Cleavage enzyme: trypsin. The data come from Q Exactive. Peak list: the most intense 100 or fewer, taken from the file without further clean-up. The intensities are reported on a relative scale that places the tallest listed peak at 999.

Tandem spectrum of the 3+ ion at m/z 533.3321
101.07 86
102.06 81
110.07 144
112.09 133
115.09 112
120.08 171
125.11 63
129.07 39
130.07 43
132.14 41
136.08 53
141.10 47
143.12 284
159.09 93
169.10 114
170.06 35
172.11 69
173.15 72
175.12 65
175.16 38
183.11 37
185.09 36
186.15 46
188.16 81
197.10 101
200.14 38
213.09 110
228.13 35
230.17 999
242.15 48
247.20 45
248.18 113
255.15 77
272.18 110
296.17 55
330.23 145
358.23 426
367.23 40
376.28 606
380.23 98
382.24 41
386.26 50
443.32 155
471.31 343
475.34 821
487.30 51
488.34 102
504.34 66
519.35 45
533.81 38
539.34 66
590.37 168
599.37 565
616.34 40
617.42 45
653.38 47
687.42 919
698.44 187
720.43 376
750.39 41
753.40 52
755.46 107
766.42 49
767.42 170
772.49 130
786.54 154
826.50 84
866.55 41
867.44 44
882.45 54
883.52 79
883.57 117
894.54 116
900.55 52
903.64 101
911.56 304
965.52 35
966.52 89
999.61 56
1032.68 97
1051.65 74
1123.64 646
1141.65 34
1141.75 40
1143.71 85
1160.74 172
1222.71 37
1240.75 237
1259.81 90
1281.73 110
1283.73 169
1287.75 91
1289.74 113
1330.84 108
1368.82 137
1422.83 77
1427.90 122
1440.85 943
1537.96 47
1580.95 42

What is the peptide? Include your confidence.
[TMT6plex]-QIQVGRPDVK[TMT6plex] - 99%

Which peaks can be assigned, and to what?
230.17 cleaved tag, 687.42 y4+, 475.34 y2+, 1123.64 b8+, 376.28 y1+, 599.37 b3+, 358.23 b1+, 471.31 b2+, 911.56 b6+, 1240.75 y9+, 698.44 b4+, 590.37 y3+, 443.32 a2+, 330.23 a1+, 112.09 Imm-R-NH3, 883.57 a6+, 894.54 b6-NH3+, 213.09 internal PD, 755.46 b5+, 101.07 Imm-Q, 826.50 y5-NH3+, 883.52 y6-NH3+, 999.61 y7+, 900.55 y6+, 242.15 internal IQ, 1222.71 b9+, 185.09 internal PD-CO, 228.13 internal QV

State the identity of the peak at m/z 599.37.
m/z 599.37 is due to b3+, that is, the first 3 residues (QIQ), charge 1+.